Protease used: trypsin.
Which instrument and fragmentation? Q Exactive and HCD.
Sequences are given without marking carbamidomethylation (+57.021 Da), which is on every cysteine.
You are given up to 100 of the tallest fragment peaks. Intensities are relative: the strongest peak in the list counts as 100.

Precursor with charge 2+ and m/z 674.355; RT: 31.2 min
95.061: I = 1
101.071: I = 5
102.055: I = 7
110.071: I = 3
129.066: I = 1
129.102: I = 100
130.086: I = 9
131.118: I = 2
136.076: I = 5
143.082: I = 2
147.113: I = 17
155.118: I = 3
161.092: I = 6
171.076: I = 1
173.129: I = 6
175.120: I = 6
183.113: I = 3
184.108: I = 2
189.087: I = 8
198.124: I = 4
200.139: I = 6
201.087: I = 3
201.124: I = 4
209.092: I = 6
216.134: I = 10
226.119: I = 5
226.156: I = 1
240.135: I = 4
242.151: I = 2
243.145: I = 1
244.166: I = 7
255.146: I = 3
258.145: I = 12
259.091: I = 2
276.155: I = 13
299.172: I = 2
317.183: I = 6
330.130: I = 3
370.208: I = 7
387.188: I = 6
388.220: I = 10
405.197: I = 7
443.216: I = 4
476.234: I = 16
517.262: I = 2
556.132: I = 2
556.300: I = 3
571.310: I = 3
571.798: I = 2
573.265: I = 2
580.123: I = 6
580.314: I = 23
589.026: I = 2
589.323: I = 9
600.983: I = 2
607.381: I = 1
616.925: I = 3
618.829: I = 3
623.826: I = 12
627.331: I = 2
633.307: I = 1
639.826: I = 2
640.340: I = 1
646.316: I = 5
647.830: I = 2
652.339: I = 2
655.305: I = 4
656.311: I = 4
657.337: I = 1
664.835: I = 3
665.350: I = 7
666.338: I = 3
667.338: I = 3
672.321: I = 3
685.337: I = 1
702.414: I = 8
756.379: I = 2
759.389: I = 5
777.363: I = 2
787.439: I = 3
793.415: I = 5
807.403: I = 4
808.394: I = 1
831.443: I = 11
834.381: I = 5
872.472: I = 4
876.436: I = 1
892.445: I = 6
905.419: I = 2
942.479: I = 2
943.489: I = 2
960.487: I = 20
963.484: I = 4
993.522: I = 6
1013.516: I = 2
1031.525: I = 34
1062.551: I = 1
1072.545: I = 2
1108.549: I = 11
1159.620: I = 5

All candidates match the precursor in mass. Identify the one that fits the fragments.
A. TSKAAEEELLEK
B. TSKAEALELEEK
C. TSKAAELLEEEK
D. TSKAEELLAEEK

Answer D: TSKAEELLAEEK.

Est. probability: 0.99
Ions assigned:
102.055,immonium E
129.102,y1-H2O
130.086,y1-NH3
147.113,y1
161.092,a2
171.076,b2-H2O
189.087,b2
198.124,int SK-H2O
200.139,int KA
201.087,int AE
216.134,int SK
258.145,y2-H2O
259.091,int EE
276.155,y2
299.172,b3-H2O
317.183,b3
330.130,int AEE
370.208,b4-H2O
387.188,y3-H2O
388.220,b4
405.197,y3
443.216,int AEEL
476.234,y4
517.262,b5
571.310,y5-H2O
571.798,y10-NH3 2+
580.314,y10 2+
589.323,y5
623.826,y11 2+
665.350,prec-H2O 2+
759.389,b7
831.443,y7
872.472,b8
942.479,y8-H2O
943.489,y8-H2O iso1
960.487,y8
1013.516,y9-H2O
1031.525,y9
1072.545,b10
1159.620,y10